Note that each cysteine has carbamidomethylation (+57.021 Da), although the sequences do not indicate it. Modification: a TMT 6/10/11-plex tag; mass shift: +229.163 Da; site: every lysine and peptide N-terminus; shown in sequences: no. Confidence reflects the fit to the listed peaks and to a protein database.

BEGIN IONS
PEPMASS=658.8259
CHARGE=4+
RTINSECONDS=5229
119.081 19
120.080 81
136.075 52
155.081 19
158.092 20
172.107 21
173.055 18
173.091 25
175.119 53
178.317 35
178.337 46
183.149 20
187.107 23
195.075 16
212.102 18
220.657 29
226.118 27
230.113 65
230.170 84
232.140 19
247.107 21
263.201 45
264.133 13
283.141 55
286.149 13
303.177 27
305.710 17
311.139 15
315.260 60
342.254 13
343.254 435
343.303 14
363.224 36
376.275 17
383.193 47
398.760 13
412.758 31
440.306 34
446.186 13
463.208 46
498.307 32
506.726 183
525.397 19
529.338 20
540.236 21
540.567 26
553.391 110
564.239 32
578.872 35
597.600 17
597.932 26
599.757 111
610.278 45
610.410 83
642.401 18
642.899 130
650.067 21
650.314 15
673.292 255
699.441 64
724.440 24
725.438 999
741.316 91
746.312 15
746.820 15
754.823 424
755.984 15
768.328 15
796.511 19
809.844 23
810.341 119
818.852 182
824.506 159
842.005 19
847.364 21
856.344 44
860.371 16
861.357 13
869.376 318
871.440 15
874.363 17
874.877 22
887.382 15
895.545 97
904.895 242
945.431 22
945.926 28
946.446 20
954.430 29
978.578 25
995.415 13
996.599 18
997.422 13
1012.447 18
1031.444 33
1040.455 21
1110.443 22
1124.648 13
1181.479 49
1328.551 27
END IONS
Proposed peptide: LPIGDVATQYFADRDMFCAGR
Certainty: 0.99
Alternative assignments: nothing close
Formula: C113[13C]4H179N30[15N]O34S2
Intensity explained: 82%
Backbone bonds with an ion: 20 of 20
Observed mass: 2631.274 Da
Order not shown by the fragments: none
Explained peaks:
175.119  y1
232.140  y2
303.177  y3
463.208  y4
610.278  y5
741.316  y6
856.344  y7
1012.447  y8
506.726  y8 2+
564.239  y9 2+
599.757  y10 2+
673.292  y11 2+
754.823  y12 2+
818.852  y13 2+
869.376  y14 2+
904.895  y15 2+
954.430  y16 2+
1040.455  y18 2+
343.254  b1
440.306  b2
553.391  b3
610.410  b4
725.438  b5
824.506  b6
895.545  b7
996.599  b8
1124.648  b9
158.092  y1-NH3
286.149  y3-NH3
446.186  y4-NH3
995.415  y8-NH3
1110.443  y9-NH3
1181.479  y10-NH3
1328.551  y11-NH3
746.312  y12-NH3 2+
809.844  y13-H2O 2+
810.341  y13-NH3 2+
860.371  y14-H2O 2+
945.431  y16-H2O 2+
1031.444  y18-H2O 2+
978.578  b8-H2O
315.260  a1
525.397  a3
796.511  a6
155.081  int(AT-H2O)
173.055  int(GD)
173.091  int(AT)
212.102  int(TQ-H2O)
230.113  int(TQ)
283.141  int(YF-CO)
311.139  int(YF)
383.193  int(PIGD)
120.080  imm F
136.075  imm Y
230.170  tag ion
746.820  y12-NH3 2+ isotope
945.926  y16-H2O 2+ isotope

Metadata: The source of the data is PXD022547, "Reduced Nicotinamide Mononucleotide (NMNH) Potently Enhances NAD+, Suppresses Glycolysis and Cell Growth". Sample: Homo sapiens. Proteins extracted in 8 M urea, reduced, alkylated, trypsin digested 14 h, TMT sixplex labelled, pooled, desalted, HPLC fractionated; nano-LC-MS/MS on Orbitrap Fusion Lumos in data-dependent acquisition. Experimental condition: material: cultured cells. The digesting enzyme was trypsin. Acquired on Orbitrap Fusion Lumos with HCD.